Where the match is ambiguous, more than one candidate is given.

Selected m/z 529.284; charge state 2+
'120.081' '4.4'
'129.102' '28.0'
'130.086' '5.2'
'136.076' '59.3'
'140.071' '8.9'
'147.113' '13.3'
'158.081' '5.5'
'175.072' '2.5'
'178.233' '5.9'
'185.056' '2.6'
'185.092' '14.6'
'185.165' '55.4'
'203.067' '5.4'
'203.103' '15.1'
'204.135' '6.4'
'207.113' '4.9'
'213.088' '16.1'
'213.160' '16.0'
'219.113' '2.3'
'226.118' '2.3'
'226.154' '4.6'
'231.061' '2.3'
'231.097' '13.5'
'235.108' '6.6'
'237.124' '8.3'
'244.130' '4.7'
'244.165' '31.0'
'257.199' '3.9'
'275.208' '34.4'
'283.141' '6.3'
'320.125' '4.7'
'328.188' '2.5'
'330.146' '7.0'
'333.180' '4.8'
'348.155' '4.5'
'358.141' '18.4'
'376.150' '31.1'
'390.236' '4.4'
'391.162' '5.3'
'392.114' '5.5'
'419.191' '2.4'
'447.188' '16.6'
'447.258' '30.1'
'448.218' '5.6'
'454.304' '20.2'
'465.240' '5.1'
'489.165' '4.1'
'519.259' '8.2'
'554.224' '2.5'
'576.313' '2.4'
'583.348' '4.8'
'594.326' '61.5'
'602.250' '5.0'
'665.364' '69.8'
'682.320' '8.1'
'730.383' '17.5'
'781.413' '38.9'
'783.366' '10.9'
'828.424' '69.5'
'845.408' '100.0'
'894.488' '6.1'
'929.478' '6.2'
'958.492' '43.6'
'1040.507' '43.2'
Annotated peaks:
y7: 845.408
a2: 185.165
y8: 958.492
y7-CH4SO: 781.413
y2: 244.165
y1-H2O: 129.102
y4: 454.304
y6: 730.383
b2: 213.160
y1: 147.113
DM[+15.9949]E internal: 392.114
y1-NH3: 130.086
y5: 583.348
y2-H2O: 226.154
DM[+15.9949]EP internal: 489.165
b3: 328.188
First choice: VLDM[+15.9949]EPLPK (confidence 99%)
Elemental formula: C47H80N10O15S
Explained intensity: 37%
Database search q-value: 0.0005

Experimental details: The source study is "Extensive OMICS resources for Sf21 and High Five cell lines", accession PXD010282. Species listed for the study: Spodoptera frugiperda and Trichoplusia ni. Experimental condition: strain: High Five; material: cells; extract: tryptic peptides, high pH reversed-phase prefractionated; method: MaxQuant Andromeda peak list, HCD FTMS. Proteolysis: trypsin. Note that fragments of known charge are reported as if singly charged.